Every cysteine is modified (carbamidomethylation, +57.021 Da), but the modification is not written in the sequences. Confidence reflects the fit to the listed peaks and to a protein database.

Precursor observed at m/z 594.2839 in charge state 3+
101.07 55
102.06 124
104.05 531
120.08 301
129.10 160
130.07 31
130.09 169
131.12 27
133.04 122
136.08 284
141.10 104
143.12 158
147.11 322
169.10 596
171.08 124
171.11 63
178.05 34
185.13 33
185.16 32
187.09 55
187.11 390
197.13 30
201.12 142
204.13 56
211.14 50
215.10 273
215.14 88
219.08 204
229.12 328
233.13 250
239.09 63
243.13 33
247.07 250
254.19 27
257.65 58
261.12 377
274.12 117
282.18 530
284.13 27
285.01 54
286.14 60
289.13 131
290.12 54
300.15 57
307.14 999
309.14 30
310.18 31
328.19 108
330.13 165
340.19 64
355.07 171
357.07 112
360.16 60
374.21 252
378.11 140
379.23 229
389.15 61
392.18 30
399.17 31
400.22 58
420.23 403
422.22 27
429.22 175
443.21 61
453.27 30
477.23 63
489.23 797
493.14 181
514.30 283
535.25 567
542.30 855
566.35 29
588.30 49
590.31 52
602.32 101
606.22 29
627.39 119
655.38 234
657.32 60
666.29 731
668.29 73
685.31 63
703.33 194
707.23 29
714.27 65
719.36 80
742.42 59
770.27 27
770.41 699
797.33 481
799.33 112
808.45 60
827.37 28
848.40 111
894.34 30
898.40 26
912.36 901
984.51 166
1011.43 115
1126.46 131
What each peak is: y1 (147.11), y2 (307.14), y3 (420.23), y4 (535.25), y5 (666.29), y6 (797.33), y6^2 (399.17), y7 (912.36), y8 (1011.43), y9 (1126.46), b2 (169.10), b3 (282.18), b4 (379.23), b5 (542.30), b6 (655.38), b7 (770.41), b9 (984.51), y1-H2O (129.10), y1-NH3 (130.09), y2-H2O (289.13), y2-NH3 (290.12), a2 (141.10), a3 (254.19), a5 (514.30), a7 (742.42), internal AL (185.13), internal DV-CO (187.11), internal LD-CO (201.12), internal LP (211.14), internal DV (215.10), internal DM-CO (219.08), internal LD (229.12), internal PY-CO (233.13), internal DM (247.07), internal PY (261.12), internal IC (274.12), internal DVD (330.13), internal MDI (360.16), internal LPY (374.21), internal DMM (378.11), internal DIC (389.15), internal YLD (392.18), internal LDVD (443.21), internal PYLD (489.23), internal DMMD (493.14), internal PYLDV (588.30), internal PYLDVD (703.33), Imm-M (104.05), Imm-C(cam) (133.04), Imm-Y (136.08)
Top hit: PALPYLDVDMMDICK
Chance of being right: 99%
Chemical formula: C78H125N17O24S3 | Mass error: +3.0 ppm | Taxon: Homo sapiens | Precursor neutral mass: 1779.830 Da | Order not fixed by the main ion series: P1-A2

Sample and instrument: The origin of the sample is Homo sapiens. Peptides were generated by digestion with trypsin. Fragmentation was done with HCD.